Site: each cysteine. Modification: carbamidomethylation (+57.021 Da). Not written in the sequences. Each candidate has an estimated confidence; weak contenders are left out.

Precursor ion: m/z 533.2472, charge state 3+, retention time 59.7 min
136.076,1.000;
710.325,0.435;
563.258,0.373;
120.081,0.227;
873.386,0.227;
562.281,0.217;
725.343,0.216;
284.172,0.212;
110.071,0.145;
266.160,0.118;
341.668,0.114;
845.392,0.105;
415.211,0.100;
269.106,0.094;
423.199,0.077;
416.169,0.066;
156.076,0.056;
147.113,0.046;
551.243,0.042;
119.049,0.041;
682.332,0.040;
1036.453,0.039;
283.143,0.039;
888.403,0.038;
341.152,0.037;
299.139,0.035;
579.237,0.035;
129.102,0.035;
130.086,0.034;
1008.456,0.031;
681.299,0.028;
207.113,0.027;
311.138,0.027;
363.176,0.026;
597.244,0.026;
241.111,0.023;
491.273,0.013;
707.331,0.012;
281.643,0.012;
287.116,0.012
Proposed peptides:
* SFRGDFYYFMHK | 99%
Modifications: none; Monoisotopic mass: 1596.7184 Da; Share of listed intensity explained: 88%; Bonds covered: 7 of 11; Neutral mass: 1596.720 Da
Annotation:
147.113	y(1)
284.172	y(2)
415.211	y(3)
562.281	y(4)
281.643	y(4)++
725.343	y(5)
363.176	y(5)++
888.403	y(6)
563.258	b(5)
710.325	b(6)
873.386	b(7)
1036.453	b(8)
129.102	y(1)-H2O
130.086	y(1)-NH3
266.160	y(2)-H2O
207.113	a(2)
682.332	a(6)
845.392	a(7)
1008.456	a(8)
241.111	int. MH-CO
269.106	int. MH
283.143	int. FY-CO
311.138	int. FY
579.237	int. YFMH
110.071	H immonium
120.081	F immonium
136.076	Y immonium

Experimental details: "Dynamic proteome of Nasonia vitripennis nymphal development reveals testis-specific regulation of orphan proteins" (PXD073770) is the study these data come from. The sample comes from Nasonia vitripennis. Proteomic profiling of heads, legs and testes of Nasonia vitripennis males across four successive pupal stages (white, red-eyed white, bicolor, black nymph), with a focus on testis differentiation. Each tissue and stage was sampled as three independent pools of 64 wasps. Digestion protease: trypsin. For these measurements the instrument was Q Exactive HF.